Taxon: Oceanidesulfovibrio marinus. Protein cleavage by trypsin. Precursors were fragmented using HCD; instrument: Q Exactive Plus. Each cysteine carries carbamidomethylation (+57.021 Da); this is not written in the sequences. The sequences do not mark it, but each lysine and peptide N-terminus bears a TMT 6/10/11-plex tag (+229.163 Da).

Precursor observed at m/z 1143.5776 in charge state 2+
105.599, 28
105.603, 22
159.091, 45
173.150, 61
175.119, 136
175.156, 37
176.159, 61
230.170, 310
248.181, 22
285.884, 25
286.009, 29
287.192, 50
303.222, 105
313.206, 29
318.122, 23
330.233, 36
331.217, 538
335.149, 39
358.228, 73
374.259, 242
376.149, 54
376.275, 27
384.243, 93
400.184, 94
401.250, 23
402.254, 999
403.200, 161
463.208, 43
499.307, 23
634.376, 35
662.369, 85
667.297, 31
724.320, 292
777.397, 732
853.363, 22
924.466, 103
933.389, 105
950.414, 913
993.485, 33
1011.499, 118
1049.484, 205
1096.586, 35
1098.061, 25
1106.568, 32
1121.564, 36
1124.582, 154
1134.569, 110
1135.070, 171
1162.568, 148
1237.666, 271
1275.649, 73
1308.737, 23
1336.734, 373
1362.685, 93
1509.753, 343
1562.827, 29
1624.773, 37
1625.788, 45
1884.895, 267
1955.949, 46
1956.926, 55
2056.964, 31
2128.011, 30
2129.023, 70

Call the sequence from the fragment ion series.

The precursor, m/z 1143.5776 with charge state 2+, has neutral mass 2285.141 Da.

y ions, from the C-terminus, starting at water plus a proton (19.018):
y1 175.119: +156.101 = R
y2 335.149: +160.030 = C(+57.02)
y(n) 463.208: +128.059 = a mass that would fit Q, or A + G
y(n) 667.297: +204.089 = a mass that would fit F + G
y(n) 724.320: +57.023 = G
y(n) 853.363: +129.043 = E
y(n) 950.414: +97.051 = P
y(n) 1049.484: +99.070 = V
y(n) 1162.568: +113.084 = L/I
y(n) 1275.649: +113.081 = L/I
y(n) 1362.685: +87.036 = S
y(n) 1509.753: +147.068 = F
y(n) 1624.773: +115.020 = D
y(n) 1884.895: +260.122 = a mass that would fit L/I + M(+15.99), or P + Y
Beyond the last y ion, up to the whole peptide (MH+): 401.25 = a mass that would fit A + T, after taking off the terminal +229.16

Reading from the N-terminal end, the b series starts at a proton (1.007):
b1 331.217: +330.210 = T with the terminal +229.16
b2 402.254: +71.037 = A
b3 499.307: +97.053 = P
b4 662.369: +163.062 = Y
b5 777.397: +115.028 = D
b6 924.466: +147.069 = F
b7 1011.499: +87.033 = S
b8 1124.582: +113.083 = L/I
b9 1237.666: +113.084 = L/I
b10 1336.734: +99.068 = V
b12 1562.827: +226.093 = a mass that would fit E + P

Reading, N- to C-terminus: TAPYDFSLLVPEG<gap 204.089><gap 128.059>CR (unresolved stretches are given as masses). Leu and Ile weigh the same, so both are written L.

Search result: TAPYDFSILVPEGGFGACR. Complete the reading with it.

Gap 204.089 -> GF (204.090)
Gap 128.059 -> GA (128.059)
Whole peptide: calculated 2285.135 Da, measured 2285.141.

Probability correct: 99%
Peak identities: 175.119 y1 +R, 335.149 y2 +C, 463.208 y4 +GA, 667.297 y6 +GF, 724.320 y7 +G, 853.363 y8 +E, 950.414 y9 +P, 1049.484 y10 +V, 1162.568 y11 +L, 1275.649 y12 +I, 1362.685 y13 +S, 1509.753 y14 +F, 1624.773 y15 +D, 1884.895 y17 +PY, 331.217 b1 +T, 402.254 b2 +A, 499.307 b3 +P, 662.369 b4 +Y, 777.397 b5 +D, 924.466 b6 +F, 1011.499 b7 +S, 1124.582 b8 +I, 1237.666 b9 +L, 1336.734 b10 +V, 1562.827 b12 +PE, 318.122 y2-17, 933.389 y9-17, 384.243 b2-18, 993.485 b7-18, 1106.568 b8-18, 303.222 a1, 374.259 a2, 634.376 a4, 1096.586 a8, 1308.737 a10, 1134.569 precursor-18(2+), 1135.070 precursor-17(2+), 376.149 PYD internal, 230.170 whole tag, 1625.788 y15 iso1